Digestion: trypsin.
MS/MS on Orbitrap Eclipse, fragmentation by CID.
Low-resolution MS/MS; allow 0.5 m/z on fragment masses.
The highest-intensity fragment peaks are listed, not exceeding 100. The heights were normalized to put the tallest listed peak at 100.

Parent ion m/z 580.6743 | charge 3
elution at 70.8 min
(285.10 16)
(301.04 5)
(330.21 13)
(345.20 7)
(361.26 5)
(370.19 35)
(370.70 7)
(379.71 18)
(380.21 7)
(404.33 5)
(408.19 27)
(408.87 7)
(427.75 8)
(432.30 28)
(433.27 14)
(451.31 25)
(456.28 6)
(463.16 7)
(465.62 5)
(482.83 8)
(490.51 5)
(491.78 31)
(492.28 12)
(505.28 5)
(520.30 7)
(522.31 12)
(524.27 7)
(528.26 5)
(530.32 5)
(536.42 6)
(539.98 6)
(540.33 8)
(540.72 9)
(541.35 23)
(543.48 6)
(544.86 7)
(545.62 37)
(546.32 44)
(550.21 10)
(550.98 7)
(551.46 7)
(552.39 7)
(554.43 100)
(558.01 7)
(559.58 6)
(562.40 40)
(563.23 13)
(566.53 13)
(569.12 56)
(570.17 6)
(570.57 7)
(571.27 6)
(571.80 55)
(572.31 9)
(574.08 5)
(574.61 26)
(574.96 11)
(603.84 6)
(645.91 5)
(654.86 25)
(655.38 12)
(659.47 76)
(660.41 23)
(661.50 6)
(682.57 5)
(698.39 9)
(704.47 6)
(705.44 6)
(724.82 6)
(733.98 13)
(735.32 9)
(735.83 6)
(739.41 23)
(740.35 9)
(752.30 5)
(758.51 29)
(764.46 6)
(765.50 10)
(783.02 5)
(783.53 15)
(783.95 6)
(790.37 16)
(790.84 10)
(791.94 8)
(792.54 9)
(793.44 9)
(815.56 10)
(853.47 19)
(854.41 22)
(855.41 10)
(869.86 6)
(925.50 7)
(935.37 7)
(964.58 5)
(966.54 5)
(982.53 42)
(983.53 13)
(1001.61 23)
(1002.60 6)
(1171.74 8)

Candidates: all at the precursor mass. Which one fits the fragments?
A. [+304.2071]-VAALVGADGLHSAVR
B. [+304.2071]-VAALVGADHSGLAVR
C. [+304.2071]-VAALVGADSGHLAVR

Answer: A

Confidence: 99%
Ion assignments: 659.47 = b(4)+ | 569.12 = y(5)+ | 546.32 = b(3)+ | 982.53 = y(10)+ | 370.19 = y(7)++ | 491.78 = y(10)++ | 758.51 = b(5)+ | 432.30 = y(4)+ | 654.86 = b(11)++ | 660.41 = b(4)+ M+1 | 739.41 = y(7)+ | 541.35 = y(11)++ | 1001.61 = b(8)+ | 854.41 = y(8)+ | 783.53 = b(14)++ | 733.98 = b(13)++ | 983.53 = y(10)+ M+1 | 574.96 = precursor-H2O+++ | 815.56 = b(6)+ | 855.41 = y(8)+ M+1 | 740.35 = y(7)+ M+1 | 698.39 = b(12)++ | 1171.74 = b(10)+ | 427.75 = y(8)++ | 345.20 = y(3)+ | 925.50 = y(9)+ | 570.17 = y(5)+ M+1 | 1002.60 = b(8)+ M+1 | 404.33 = b(1)+